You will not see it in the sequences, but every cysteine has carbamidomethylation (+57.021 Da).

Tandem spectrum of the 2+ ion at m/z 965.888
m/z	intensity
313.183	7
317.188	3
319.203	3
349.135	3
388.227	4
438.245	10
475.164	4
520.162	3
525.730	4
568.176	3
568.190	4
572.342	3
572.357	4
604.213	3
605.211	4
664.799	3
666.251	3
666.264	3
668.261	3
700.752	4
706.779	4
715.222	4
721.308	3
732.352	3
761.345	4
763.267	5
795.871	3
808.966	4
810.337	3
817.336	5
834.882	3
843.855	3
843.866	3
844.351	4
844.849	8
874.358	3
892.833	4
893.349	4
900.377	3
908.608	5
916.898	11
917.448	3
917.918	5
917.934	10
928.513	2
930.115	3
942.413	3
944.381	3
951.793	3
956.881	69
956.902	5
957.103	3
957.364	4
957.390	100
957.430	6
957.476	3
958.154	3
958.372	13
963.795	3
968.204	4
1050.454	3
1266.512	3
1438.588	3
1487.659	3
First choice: EDTEEYNLRDY[Phospho]FEK, highly likely, 90%
Monoisotopic mass: 1929.7670 Da
Matched intensity: 53%
Cleavages seen: 6 of 13
Protein: Heterogeneous nuclear ribonucleoprotein A3 (HNRNPA3, P51991)
Position in protein: 135-148
Species: Homo sapiens
Precursor neutral mass: 1929.761 Da
Residues the ladder does not order: E1-D2, T3-E4, Y6-N7, L8-D10, Y11-E13
Annotation: 957.390 parent-NH3 2+, 956.881 parent-H2O 2+, 916.898 parent-H3PO4 2+, 844.849 y12 2+ 2nd isotope, 763.267 y5-H2O, 844.351 y12 2+ isotope, 892.833 b13 2+, 475.164 b4, 525.730 y7 2+, 666.251 y4, 1050.454 y7, 843.855 y12 2+, 604.213 b5, 1438.588 y10-H2O

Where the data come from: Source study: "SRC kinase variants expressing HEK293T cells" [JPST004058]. Species: Homo sapiens. Lysate digested with EasyPep Mini kit; phosphopeptides enriched with High-Select TiO2 kit; LC-MS/MS. Sample conditions: strain: HEK293T; material: cell lysate; extract: TiO2 phosphopeptide enrichment. The digestion used trypsin.